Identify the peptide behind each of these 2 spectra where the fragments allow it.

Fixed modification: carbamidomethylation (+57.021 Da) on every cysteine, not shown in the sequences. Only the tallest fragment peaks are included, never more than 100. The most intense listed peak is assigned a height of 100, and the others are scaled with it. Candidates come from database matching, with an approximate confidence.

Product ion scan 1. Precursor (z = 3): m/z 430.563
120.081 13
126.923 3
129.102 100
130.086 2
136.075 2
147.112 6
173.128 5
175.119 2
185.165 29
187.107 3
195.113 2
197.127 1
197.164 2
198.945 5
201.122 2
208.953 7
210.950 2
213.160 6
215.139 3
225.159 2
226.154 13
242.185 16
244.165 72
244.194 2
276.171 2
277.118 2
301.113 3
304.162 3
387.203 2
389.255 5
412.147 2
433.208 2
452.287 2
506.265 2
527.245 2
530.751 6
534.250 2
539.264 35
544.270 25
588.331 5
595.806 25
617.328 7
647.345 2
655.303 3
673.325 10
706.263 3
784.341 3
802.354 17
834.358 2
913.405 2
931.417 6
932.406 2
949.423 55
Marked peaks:
y1: 147.112
y2: 244.165
y5: 544.270
y7: 802.354
y8: 949.423
y9++: 539.264
y10++: 595.806
b2: 213.160
y1-H2O: 129.102
y1-NH3: 130.086
y2-H2O: 226.154
y5-NH3: 527.245
y6-H2O: 655.303
y7-H2O: 784.341
y8-H2O: 931.417
y8-NH3: 932.406
y9-NH3++: 530.751
a2: 185.165
int(LK): 242.185
int(KF): 276.171
int(FE): 277.118
int(N(deam)GQ): 301.113
int(LKF): 389.255
imm. F: 120.081
Best match: VLKFEEN(deam)GQPK
Confidence in the match: 75%
Close rivals: VLKFEENGQ(deam)PK 20%
Too few site-determining ions to place the modification firmly.

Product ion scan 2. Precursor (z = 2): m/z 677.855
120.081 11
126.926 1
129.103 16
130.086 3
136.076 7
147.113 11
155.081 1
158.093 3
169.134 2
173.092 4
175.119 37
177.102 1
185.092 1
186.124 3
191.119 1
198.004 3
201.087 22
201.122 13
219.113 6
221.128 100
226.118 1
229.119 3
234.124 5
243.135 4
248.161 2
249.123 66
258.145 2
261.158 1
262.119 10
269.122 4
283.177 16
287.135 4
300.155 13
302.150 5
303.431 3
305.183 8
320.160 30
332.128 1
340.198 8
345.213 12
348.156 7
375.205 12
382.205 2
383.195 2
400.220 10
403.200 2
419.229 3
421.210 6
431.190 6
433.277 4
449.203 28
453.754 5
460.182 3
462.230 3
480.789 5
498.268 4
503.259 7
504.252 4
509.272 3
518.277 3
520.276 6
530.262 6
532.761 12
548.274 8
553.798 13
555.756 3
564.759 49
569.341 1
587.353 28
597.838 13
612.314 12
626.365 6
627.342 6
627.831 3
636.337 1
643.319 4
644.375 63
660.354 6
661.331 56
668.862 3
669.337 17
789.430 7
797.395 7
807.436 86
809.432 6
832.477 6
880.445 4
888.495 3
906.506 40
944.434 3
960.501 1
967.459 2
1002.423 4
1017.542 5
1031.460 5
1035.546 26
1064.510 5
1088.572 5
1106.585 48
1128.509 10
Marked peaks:
y1: 147.113
y2: 248.161
y3: 305.183
y4: 433.277
y6: 587.353
y7: 644.375
y8: 807.436
y9: 906.506
y9++: 453.754
y10: 1035.546
y10++: 518.277
y11: 1106.585
y11++: 553.798
b2: 249.123
b3: 320.160
b4: 449.203
b5: 548.274
y1-H2O: 129.103
y1-NH3: 130.086
y6-H2O: 569.341
y7-H2O: 626.365
y8-H2O: 789.430
y9-H2O: 888.495
y10-H2O: 1017.542
y10-H2O++: 509.272
y11-H2O: 1088.572
b3-H2O: 302.150
b4-H2O: 431.190
b5-H2O: 530.262
a2: 221.128
a4: 421.210
a5: 520.276
parent-NH3++: 669.337
int(GP): 155.081
int(AE-CO): 173.092
int(GK): 186.124
int(FA-CO): 191.119
int(AE): 201.087
int(EV-CO): 201.122
int(FA): 219.113
int(EV): 229.119
int(PGK): 283.177
int(AEV): 300.155
int(GPGK): 340.198
int(FAE): 348.156
imm. F: 120.081
imm. Y: 136.076
Best match: TFAEVYGPGKGTK
Confidence in the match: 75%

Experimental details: The proteins underwent trypsin digestion. Ion dissociation was performed by HCD.